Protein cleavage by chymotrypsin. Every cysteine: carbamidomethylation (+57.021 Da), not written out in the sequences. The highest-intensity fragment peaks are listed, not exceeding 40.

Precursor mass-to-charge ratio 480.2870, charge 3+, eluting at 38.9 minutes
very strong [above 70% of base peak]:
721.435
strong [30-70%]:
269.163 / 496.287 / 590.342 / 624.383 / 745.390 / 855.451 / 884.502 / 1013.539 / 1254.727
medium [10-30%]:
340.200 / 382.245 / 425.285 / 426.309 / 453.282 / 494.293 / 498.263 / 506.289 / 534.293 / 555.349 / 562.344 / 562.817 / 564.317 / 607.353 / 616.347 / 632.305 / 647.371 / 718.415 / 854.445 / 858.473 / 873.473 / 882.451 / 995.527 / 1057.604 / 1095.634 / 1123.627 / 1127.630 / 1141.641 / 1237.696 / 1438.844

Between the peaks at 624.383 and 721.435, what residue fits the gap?
Taking the difference yields 97.052, in agreement with proline (P), residue mass 97.053.

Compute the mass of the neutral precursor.
M = (m/z − 1.00728) × 3 = 1437.839 Da.

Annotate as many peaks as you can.
y2 at 269.163, int(PKN) at 340.200, y3 at 382.245, b4 at 426.309, int(PKNI) at 453.282, y4 at 496.287, int(KIEY) at 534.293, b5 at 555.349, int(PKNIH) at 590.342, y5-NH3 at 607.353, y5 at 624.383, b6 at 718.415, y6 at 721.435, y7 at 884.502, y8-H2O at 995.527, y8 at 1013.539, b9 at 1057.604, y10-NH3 at 1237.696, y10 at 1254.727, precursor at 1438.844

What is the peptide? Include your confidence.
ALKIEYPKNIHL
Estimated probability: 99%

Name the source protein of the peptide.
Serine/threonine-protein phosphatase BSU1 (BSU1, Q9LR78), residues 561 to 572 (other genes whose proteins hold it: 2).

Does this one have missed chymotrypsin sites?
1: after L2.